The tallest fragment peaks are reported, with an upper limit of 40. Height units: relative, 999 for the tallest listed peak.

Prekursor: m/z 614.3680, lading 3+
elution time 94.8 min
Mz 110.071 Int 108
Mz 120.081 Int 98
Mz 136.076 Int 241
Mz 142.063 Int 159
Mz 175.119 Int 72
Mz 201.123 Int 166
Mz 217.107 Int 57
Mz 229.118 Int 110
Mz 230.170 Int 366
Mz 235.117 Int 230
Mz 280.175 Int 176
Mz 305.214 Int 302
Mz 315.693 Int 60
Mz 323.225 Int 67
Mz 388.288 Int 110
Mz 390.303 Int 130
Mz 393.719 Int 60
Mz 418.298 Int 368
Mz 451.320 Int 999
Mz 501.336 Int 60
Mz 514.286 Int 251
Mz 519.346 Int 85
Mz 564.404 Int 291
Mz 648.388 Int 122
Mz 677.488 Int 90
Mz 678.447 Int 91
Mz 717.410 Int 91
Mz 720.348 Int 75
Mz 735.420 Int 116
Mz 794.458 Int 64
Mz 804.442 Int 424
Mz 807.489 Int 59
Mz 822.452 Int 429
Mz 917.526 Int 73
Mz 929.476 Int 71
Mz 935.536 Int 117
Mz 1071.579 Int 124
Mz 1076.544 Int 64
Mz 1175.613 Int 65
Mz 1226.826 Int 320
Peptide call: (tmtpro)-ITESSIVENLK(tmtpro)
Conf.: near certain, 99%
Formula: C69[13C]14H143N15[15N]4O26
Precursor mass error: +1.0 ppm
Explained intensity: 59%
Cleavages seen: 10 of 10
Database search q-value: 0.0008
Protein match: Unconventional myosin-Ie (Myo1e, E9Q634)
Position in protein: 30-40
Precursor neutral mass: 1840.082 Da
Stretches of unproven order: none
Peak labels:
  451.320 y1+
  822.452 b5+
  804.442 b5-H2O+
  418.298 b1+
  305.214 cleaved tag
  564.404 y2+
  201.123 internal SI
  390.303 a1+
  648.388 b3+
  935.536 b6+
  735.420 b4+
  229.118 internal VE
  678.447 y3+
  717.410 b4-H2O+
  519.346 b2+
  917.526 b6-H2O+
  794.458 a5+
  501.336 b2-H2O+
  807.489 y4+

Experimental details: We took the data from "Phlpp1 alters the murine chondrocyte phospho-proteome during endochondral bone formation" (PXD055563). Sample from Mus musculus. Peptides were produced with trypsin as the protease. Tandem mass spectra were obtained on Orbitrap Fusion Lumos.